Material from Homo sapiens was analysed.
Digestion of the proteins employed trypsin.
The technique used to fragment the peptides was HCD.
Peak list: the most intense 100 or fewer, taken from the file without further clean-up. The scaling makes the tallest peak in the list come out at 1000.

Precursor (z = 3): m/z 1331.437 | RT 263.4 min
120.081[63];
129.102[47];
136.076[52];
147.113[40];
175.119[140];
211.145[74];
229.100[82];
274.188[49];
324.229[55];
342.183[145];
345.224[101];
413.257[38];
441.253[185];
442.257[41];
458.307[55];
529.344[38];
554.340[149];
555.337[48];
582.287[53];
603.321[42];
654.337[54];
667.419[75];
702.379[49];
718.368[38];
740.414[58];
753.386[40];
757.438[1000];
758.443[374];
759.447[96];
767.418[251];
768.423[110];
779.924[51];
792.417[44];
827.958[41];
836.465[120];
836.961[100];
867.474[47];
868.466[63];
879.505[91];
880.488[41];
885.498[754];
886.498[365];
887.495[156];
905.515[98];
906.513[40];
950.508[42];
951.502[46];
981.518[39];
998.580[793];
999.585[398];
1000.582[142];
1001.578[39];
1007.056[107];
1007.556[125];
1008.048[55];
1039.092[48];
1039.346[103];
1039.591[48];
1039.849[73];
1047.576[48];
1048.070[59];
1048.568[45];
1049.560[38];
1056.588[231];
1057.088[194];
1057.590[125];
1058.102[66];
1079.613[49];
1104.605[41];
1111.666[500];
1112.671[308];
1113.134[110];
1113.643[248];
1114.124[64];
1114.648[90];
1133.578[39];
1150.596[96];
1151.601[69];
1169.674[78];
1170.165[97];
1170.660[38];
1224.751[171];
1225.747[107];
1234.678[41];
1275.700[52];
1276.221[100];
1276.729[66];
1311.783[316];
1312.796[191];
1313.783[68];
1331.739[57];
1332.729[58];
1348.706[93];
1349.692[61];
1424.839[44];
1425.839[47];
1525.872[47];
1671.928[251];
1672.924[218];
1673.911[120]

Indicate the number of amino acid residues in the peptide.
37 residues in total.

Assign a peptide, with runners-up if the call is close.
NALAHFLPQGTPTPLIPMLVIIETISLLIQPMALAVR
Estimated probability: 0.99

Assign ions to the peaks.
y7 at 757.438; y9 at 998.580; y8 at 885.498; y10 at 1111.666; y9 isotope at 999.585; y7 isotope at 758.443; y8 isotope at 886.498; y12 at 1311.783; y10 isotope at 1112.671; b16 at 1671.928; b7 at 767.418; b21^2 isotope at 1113.643; b20^2 at 1056.588; b16 isotope at 1672.924; b20^2 isotope at 1057.088; y12 isotope at 1312.796; internal PMLV at 441.253; y11 at 1224.751; y8 2nd isotope at 887.495; internal PMLVI at 554.340; internal IPM at 342.183; y9 2nd isotope at 1000.582; y1 at 175.119; b19^2 isotope at 1007.556; b20^2 2nd isotope at 1057.590; b16^2 at 836.465; b7 isotope at 768.423; b21^2 at 1113.134; y11 isotope at 1225.747; b19^2 at 1007.056; y3 at 345.224; b16^2 isotope at 836.961; b22^2 isotope at 1170.165; y7 2nd isotope at 759.447; b11 at 1150.596; b13 at 1348.706; internal PM at 229.100; b22^2 at 1169.674; internal PMLVII at 667.419; internal LP at 211.145; b11 isotope at 1151.601; y24-18^2 at 1313.783; y8-17 at 868.466; imm(F) at 120.081; b20-18^2 isotope at 1048.070; y7-17 at 740.414; b19^2 2nd isotope at 1008.048; internal PLI at 324.229; y4 at 458.307; b6 at 654.337; internal PQGTPT at 582.287; b24-18^2 at 1275.700; b15^2 at 779.924; y2 at 274.188; b20-18^2 at 1047.576; b20-18^2 2nd isotope at 1048.568; b18^2 at 950.508; b16-17^2 at 827.958; internal PMLV isotope at 442.257; b21-17^2 at 1104.605; b11-17 at 1133.578; y9 3rd isotope at 1001.578; b22^2 2nd isotope at 1170.660; y5 at 529.344